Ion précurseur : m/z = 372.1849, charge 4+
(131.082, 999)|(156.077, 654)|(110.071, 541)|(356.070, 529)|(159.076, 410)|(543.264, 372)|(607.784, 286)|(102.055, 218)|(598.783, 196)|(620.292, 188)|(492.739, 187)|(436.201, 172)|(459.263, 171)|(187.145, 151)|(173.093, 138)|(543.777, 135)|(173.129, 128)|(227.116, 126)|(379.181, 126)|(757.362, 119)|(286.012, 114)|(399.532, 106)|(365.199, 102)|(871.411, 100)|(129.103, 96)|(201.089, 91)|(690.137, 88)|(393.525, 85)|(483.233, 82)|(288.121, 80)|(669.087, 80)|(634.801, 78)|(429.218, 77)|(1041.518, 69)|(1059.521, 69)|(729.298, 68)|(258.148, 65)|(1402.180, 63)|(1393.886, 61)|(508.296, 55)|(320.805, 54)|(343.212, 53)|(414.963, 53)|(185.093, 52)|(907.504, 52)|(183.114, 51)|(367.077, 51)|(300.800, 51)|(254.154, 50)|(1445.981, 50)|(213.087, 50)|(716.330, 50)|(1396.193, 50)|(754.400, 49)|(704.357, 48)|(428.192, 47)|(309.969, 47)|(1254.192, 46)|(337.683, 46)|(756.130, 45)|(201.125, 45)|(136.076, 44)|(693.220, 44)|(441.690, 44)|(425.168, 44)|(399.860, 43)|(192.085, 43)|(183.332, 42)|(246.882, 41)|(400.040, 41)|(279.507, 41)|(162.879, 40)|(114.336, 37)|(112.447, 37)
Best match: LSAETINHHQQAH
ID confidence: 99%
Elemental formula: C62H96N22O21; Mass error: -1.0 ppm; Intensity explained: 41%; Bond coverage: 10 of 12; Taxon: Homo sapiens; Measured neutral mass: 1484.710 Da; Order taken from the database: L1-S2
Labelled peaks: 102.06 -> immonium E | 110.07 -> immonium H | 156.08 -> y1 | 173.13 -> a2 | 183.11 -> b2-H2O | 201.13 -> b2 | 227.12 -> y2 | 254.15 -> b3-H2O | 288.12 -> internal SAE | 379.18 -> y6++ | 436.20 -> y7++ | 483.23 -> y4 | 492.74 -> y8++ | 543.26 -> y9++ | 598.78 -> y10-H2O++ | 607.78 -> y10++ | 620.29 -> y5 | 634.80 -> y11-NH3++ | 757.36 -> y6

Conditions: The sample derives from Homo sapiens. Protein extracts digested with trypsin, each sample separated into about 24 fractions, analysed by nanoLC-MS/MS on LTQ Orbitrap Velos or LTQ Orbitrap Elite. Fragmentation was carried out by HCD.